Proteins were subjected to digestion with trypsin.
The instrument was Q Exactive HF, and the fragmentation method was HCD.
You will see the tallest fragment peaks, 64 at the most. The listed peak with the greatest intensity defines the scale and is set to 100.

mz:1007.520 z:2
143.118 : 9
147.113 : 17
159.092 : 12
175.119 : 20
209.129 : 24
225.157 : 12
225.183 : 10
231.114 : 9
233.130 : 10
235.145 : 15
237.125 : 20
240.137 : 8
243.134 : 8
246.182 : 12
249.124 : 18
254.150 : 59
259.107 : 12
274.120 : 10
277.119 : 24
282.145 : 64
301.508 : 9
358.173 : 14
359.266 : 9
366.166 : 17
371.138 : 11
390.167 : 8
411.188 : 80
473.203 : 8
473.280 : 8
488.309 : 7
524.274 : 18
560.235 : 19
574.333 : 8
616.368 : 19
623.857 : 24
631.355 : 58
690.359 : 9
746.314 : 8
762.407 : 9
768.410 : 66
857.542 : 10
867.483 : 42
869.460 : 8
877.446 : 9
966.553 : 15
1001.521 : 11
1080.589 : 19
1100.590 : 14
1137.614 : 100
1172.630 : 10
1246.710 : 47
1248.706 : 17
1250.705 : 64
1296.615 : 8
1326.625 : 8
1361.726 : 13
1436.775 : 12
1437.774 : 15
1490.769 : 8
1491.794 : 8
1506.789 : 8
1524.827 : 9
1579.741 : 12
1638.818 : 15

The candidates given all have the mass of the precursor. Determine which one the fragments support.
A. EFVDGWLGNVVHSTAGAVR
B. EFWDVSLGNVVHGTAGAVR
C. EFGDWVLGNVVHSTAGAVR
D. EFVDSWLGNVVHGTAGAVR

D, i.e. EFVDSWLGNVVHGTAGAVR.

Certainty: 0.90
Labelled peaks:
- y12, 1137.614
- y8, 768.410
- y13, 1250.705
- y7, 631.355
- y9, 867.483
- b2, 277.119
- y1, 175.119
- b5-H2O, 560.235
- y11, 1080.589
- a2, 249.124
- y14 M+1, 1437.774
- y16, 1638.818
- y10, 966.553
- b3-H2O, 358.173
- b2-H2O, 259.107
- imm W, 159.092
- y14, 1436.775
- internal-SW, 274.120
- y15(2+), 762.407
- y5, 473.280
- y17(2+), 869.460
- y15-NH3, 1506.789
- b4-H2O, 473.203
- y6, 574.333
- b6-H2O, 746.314